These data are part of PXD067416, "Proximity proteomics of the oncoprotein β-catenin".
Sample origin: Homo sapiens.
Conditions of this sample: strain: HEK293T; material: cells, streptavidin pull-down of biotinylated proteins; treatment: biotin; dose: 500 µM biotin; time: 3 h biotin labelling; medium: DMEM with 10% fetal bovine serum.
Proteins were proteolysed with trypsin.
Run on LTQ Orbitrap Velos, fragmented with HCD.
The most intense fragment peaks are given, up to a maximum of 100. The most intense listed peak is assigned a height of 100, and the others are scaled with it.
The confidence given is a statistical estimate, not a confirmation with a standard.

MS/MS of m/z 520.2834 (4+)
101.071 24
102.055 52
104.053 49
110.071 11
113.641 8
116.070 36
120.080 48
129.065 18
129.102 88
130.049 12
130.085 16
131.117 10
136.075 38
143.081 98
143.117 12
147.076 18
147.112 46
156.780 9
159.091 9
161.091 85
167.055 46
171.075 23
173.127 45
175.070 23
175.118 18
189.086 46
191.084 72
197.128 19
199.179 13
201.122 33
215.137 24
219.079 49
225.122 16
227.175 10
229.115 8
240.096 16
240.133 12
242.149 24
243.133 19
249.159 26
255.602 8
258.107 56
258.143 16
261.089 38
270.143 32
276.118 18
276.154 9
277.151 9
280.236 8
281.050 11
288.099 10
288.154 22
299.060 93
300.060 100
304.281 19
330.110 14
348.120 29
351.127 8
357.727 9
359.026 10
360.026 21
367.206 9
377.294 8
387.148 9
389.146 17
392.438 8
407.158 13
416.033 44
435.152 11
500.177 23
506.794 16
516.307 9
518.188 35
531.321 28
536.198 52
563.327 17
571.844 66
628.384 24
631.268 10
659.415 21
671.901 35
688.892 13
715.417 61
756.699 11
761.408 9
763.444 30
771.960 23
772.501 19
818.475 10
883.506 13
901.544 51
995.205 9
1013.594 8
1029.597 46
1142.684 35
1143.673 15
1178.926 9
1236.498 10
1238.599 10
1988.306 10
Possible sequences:
* TSSMEISSILQELKRVEK	99%
Modifications: none; Chemical formula: C88H156N24O31S; Monoisotopic mass: 2077.1089 Da; Precursor error: -2.1 ppm; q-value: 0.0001; Measured neutral mass: 2077.104 Da; Residues whose order the peaks leave open: T1-S2, R15-V16
Peak assignments: 101.07 Imm-Q, 102.06 Imm-E, 104.05 Imm-M, 129.10 y1-H2O+, 130.09 y1-NH3+, 147.11 y1+, 161.09 a2+, 171.08 b2-H2O+, 189.09 b2+, 258.11 b3-H2O+, 258.14 y2-H2O+, 270.14 internal-ISS-H2O, 276.12 b3+, 276.15 y2+, 288.15 internal-ISS, 330.11 internal-SME-H2O, 348.12 internal-SME, 389.15 b4-H2O+, 407.16 b4+, 435.15 internal-SSME, 506.79 y8-NH3++, 518.19 b5-H2O+, 531.32 y4+, 536.20 b5+, 563.33 y9-NH3++, 571.84 y9++, 628.38 y10++, 631.27 b6-H2O+, 659.42 y5+, 671.90 y11++, 715.42 y12++, 763.44 y13-NH3++, 771.96 y13++, 772.50 y6+, 901.54 y7+, 1029.60 y8+, 1142.68 y9+, 1143.67 y9+ 13C